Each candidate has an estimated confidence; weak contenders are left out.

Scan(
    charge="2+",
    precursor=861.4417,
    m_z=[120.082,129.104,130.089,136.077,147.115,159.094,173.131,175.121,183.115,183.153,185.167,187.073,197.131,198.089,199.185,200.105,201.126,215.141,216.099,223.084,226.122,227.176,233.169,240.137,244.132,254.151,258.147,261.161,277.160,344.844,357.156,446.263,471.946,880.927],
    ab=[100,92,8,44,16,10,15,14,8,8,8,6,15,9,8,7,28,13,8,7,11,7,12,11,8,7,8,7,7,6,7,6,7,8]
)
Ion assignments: none made
Best hit: no peptide assigned

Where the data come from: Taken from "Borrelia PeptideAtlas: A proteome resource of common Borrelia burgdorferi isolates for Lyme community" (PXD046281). Derived from Borreliella burgdorferi. Conditions of this sample: strain: B31; time: stationary phase; method: Q Exactive.